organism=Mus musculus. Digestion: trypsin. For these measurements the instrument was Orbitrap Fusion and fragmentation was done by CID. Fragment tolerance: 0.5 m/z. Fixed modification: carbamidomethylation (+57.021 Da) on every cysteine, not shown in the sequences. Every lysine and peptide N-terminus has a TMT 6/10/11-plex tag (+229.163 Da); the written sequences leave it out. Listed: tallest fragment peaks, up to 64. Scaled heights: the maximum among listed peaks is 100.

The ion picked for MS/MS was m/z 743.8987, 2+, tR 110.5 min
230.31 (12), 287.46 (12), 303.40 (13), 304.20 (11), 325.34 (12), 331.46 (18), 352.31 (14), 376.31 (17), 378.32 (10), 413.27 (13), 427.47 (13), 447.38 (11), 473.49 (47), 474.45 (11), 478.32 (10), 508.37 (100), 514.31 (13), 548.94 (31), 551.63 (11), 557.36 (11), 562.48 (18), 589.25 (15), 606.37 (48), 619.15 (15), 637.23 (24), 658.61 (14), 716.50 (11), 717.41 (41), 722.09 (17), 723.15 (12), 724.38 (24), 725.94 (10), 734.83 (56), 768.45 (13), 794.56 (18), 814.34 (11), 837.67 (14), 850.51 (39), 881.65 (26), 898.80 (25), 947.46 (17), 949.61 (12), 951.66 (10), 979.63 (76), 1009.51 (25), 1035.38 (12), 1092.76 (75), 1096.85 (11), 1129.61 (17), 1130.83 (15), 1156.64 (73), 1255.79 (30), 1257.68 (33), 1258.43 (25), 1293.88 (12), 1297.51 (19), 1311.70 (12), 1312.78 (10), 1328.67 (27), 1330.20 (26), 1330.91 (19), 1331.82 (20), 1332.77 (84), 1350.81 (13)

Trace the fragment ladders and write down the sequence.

The precursor ion (m/z 743.8987, charge 2+) has a neutral mass of 1485.783 Da.

In the y series, reading runs from the C-terminus and begins at water plus a proton (19.018):
y(n) 508.37: +489.35 = unidentified residues
y(n) 637.23: +128.86 = E
y(n) 768.45: +131.22 = M
y(n) 881.65: +113.20 = L/I
y(n) 1009.51: +127.86 = Q
y(n) 1156.64: +147.13 = F
The last y ion falls 330.15 short of MH+, which corresponds to T with the terminal +229.16

b ladder, read from the N-terminal end, beginning with a proton (1.007):
b1 331.46: +330.45 = T with the terminal +229.16
b2 478.32: +146.86 = F
b3 606.37: +128.05 = Q
b5 850.51: +244.14 = perhaps D + E, or F + P, or L/I + M, or M(+15.99) + P (order unknown)
b6 979.63: +129.12 = E
b7 1092.76: +113.13 = L/I
b8 1255.79: +163.03 = Y
Remainder from the last b ion to MH+ minus water: 212.99 = perhaps G + R, or N + V (order unknown)

Partial sequence: TFQLMELY[212.99]. Read L as L or I.

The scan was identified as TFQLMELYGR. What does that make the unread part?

GR weighs 213.123, for the gap of 212.99.
Peptide mass: 1485.785 Da (calculated).

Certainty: confident, 99%
Assigned peaks:
- a1, 303.40
- b1, 331.46
- y3-NH3, 378.32
- b2, 478.32
- y4, 508.37
- b3-NH3, 589.25
- b3, 606.37
- y5, 637.23
- precursor-H2O²⁺, 734.83
- y6, 768.45
- b5, 850.51
- y7, 881.65
- b6, 979.63
- y8, 1009.51
- b7, 1092.76
- y9, 1156.64
- b8, 1255.79